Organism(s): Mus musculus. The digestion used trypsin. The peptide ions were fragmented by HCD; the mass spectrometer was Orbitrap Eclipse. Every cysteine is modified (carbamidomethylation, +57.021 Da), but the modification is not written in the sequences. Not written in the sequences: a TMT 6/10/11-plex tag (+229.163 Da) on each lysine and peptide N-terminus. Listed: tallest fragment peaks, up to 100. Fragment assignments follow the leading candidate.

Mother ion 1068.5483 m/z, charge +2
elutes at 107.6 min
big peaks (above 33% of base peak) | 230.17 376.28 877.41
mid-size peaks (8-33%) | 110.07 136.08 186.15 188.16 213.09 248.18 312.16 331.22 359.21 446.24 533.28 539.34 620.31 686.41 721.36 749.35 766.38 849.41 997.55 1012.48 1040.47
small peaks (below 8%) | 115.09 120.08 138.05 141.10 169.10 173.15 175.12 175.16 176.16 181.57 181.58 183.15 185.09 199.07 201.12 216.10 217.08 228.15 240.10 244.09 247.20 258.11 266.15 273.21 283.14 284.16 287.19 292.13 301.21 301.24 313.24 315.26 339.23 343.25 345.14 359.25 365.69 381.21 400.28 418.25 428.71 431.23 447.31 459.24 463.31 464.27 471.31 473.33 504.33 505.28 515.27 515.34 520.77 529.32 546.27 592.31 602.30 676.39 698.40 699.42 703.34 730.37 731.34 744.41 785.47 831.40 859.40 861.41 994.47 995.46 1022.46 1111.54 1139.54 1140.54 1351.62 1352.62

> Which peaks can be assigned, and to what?
376.28  y1
539.34  y2
686.41  y3
785.47  y4
997.55  y6
359.21  b1
446.24  b2
533.28  b3
620.31  b4
749.35  b5
877.41  b6
1040.47  b7
1139.54  b8
1351.62  b10
359.25  y1-NH3
515.27  b3-H2O
602.30  b4-H2O
731.34  b5-H2O
859.40  b6-H2O
1022.46  b7-H2O
331.22  a1
418.25  a2
505.28  a3
592.31  a4
721.36  a5
849.41  a6
1012.48  a7
1111.54  a8
185.09  internal-PD-CO
199.07  internal-SE-H2O
213.09  internal-PD
217.08  internal-SE
240.10  internal-EQ-H2O
258.11  internal-EQ
292.13  internal-QY
312.16  internal-VPD
345.14  internal-SEQ
120.08  Imm-F
136.08  Imm-Y
230.17  whole tag
1352.62  b10+i

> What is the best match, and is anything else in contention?
ESSSEQYVPDVFYK (99%)

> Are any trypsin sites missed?
No, none.

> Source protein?
Nuclear protein localization protein 4 homolog (Nploc4, P60670), residues 414 to 427.

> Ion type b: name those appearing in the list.
b1, b2, b3, b4, b5, b6, b7, b8 and b10.

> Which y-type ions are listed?
y1, y2, y3, y4 and y6.